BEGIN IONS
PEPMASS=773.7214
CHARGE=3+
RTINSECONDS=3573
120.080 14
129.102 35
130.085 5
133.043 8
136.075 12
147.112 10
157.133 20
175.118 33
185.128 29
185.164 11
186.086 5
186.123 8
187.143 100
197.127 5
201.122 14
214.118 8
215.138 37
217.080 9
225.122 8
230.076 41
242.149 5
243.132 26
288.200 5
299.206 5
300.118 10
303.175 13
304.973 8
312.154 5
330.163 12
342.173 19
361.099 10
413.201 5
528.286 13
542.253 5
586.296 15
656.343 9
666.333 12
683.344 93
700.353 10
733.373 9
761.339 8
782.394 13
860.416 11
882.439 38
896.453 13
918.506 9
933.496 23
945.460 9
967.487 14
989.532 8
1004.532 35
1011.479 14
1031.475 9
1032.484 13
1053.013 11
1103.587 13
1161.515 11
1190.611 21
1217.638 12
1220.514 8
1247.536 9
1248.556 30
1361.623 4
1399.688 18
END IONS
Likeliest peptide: TLDTTLQFPYKEPEQPAGQR (90%)
Formula: C103H159N27O34; Monoisotopic mass: 2318.1543 Da; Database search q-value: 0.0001; Organism: Mus musculus; Order not fixed by the main ion series: T1-L2, T4-F8, P9-K11, P13-E14, P16-G18
Fragment annotation:
imm. F	120.080
imm. Y	136.075
y1	175.118
a2	187.143
b2-H2O	197.127
b2	215.138
y2	303.175
b3-H2O	312.154
b3	330.163
b4-H2O	413.201
y5	528.286
y6	656.343
y12++	700.353
y8	882.439
y9	1011.479
y18++	1053.013
y12	1399.688

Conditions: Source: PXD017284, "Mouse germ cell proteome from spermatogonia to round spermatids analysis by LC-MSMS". organism=Mus musculus. Digestion protease: trypsin. Data were collected with HCD fragmentation on Q Exactive HF.